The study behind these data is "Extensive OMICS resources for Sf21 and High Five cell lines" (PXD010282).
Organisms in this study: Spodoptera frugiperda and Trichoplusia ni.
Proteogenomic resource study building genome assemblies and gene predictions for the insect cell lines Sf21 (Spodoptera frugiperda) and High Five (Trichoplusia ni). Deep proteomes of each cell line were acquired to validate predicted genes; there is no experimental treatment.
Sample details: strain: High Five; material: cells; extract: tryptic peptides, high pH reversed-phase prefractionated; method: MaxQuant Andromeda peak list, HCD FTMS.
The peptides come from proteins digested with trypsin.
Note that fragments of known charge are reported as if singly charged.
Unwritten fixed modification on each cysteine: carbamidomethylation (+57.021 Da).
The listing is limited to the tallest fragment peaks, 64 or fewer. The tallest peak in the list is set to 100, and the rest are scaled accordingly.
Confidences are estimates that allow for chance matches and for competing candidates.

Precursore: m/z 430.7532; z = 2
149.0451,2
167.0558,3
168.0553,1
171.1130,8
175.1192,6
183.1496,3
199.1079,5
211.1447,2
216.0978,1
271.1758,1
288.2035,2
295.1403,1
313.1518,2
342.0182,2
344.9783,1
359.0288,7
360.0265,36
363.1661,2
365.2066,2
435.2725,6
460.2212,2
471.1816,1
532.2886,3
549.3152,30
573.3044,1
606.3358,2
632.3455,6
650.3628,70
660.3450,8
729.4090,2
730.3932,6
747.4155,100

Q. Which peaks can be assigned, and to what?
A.
* 175.1192 = y1 +R
* 288.2035 = y2 +L
* 435.2725 = y3 +F
* 549.3152 = y4 +N
* 650.3628 = y5 +T
* 747.4155 = y6 +P
* 211.1447 = b2 +IP
* 573.3044 = b5 +TNF
* 271.1758 = y2-17
* 532.2886 = y4-17
* 729.4090 = y6-18
* 730.3932 = y6-17
* 365.2066 = y6-18^2
* 183.1496 = a2
* 171.1130 = internal PT-28
* 199.1079 = internal PT
* 216.0978 = internal TN
* 295.1403 = internal PTN-18
* 313.1518 = internal PTN
* 363.1661 = internal TNF
* 460.2212 = internal PTNF

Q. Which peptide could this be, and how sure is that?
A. IPTNFLR - 99%